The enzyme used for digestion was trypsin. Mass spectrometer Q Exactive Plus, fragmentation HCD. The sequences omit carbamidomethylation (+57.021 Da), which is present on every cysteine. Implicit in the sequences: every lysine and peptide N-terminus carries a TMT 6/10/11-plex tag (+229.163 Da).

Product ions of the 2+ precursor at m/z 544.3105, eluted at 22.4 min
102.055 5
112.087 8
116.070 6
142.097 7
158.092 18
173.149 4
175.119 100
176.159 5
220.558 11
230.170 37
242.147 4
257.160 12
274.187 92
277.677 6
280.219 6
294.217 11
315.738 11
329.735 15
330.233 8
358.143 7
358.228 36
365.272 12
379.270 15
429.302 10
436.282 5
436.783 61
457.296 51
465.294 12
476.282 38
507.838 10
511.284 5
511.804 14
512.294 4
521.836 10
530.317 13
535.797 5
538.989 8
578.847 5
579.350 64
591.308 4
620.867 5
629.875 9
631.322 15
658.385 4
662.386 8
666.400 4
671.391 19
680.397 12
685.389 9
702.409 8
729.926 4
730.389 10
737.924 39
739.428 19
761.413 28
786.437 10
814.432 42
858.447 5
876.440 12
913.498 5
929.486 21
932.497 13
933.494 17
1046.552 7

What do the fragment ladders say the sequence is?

With m/z 544.3105 and charge 2+, the precursor has a neutral mass of 1086.606 Da.

Take water plus a proton (19.018) as the start and read the y series from the C-terminus:
y1 175.119: +156.101 = R
y2 274.187: +99.068 = V
y ion 631.322: +357.135 = a stretch of undetermined residues
y ion 730.389: +99.067 = V
Subtracting the last y ion from MH+: 357.22 = Q with the terminal +229.16

b-ion ladder, read starting at the N-terminus, from a single proton (1.007):
b1 358.228: +357.221 = Q with the terminal +229.16
b2 457.296: +99.068 = V
b4 685.389: +228.093 = a gap that could be D + L/I, or E + V, or M + P, or N + N
b5 814.432: +129.043 = E
b6 913.498: +99.066 = V
MH+ minus water minus the last b ion: 156.11 = R

Reading, N- to C-terminus: QV[228.093]EVR (unresolved stretches are given as masses).

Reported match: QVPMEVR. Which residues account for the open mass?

The gap of 228.093 is PM, calculated 228.093.
Total: 1086.606 Da calculated, 1086.606 Da from the precursor.

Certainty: 95%
Fragment assignments:
175.119 → y1
274.187 → y2
457.296 → b2
814.432 → b5
230.170 → tag ion
358.228 → b1
158.092 → y1-NH3
631.322 → y5
257.160 → y2-NH3
429.302 → a2
730.389 → y6
786.437 → a5
685.389 → b4
330.233 → a1
112.087 → R-NH3 immonium
358.143 → internal PME
913.498 → b6
535.797 → prec-NH3++
102.055 → E immonium